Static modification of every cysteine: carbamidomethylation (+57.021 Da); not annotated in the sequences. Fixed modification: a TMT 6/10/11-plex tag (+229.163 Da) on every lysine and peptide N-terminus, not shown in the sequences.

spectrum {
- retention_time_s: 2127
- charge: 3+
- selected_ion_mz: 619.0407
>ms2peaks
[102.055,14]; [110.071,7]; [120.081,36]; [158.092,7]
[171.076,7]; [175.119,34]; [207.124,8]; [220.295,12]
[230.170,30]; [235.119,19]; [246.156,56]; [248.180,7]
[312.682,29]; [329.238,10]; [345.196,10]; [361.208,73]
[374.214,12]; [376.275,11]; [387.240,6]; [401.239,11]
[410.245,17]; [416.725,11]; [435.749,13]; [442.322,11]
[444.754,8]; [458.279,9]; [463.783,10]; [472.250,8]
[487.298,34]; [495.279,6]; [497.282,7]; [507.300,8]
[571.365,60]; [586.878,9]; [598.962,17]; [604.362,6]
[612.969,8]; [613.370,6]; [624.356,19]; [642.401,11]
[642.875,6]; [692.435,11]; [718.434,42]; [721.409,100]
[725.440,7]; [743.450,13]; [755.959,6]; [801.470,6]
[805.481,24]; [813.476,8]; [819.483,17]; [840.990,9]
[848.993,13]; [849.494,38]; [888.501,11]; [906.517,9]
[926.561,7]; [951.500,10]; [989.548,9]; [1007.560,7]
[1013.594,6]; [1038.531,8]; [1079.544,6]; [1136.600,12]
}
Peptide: DLLATVSPKPEAR (prob. 99%)
PTMs: only the fixed ones
Elemental formula: C77[13C]8H145N19[15N]2O24
Theoretical neutral mass: 1854.0980 Da
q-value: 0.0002
Observed mass: 1854.100 Da
Annotation: 102.06 is E immonium | 158.09 is y1-NH3 | 175.12 is y1 | 230.17 is whole tag | 246.16 is y2 | 345.20 is b1 | 458.28 is b2 | 463.78 is y6++ | 472.25 is y4 | 507.30 is y7++ | 571.37 is b3 | 642.40 is b4 | 642.88 is y10++ | 692.44 is b9++ | 725.44 is b5-H2O | 743.45 is b5 | 755.96 is y12++ | 805.48 is b11++ | 926.56 is y6 | 1013.59 is y7
Probably co-isolated: VLEFTSTEPHIQAR/3 at m/z 619.68, with 374.21 is y3 | 442.32 is b2 | 487.30 is y4 | 624.36 is y5 | 718.43 is b4 | 721.41 is y6 | 819.48 is b5 | 906.52 is b6 | 951.50 is y8 | 1007.56 is b7 | 1038.53 is y9 | 1136.60 is b8

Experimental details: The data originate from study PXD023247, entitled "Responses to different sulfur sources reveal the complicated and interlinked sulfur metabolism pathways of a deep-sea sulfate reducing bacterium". This sample is of Oceanidesulfovibrio marinus origin. Conditions of this sample: run type: fraction series; strain: CS1; material: cells. The sample was digested using trypsin. Instrument: Q Exactive Plus; fragmentation: HCD.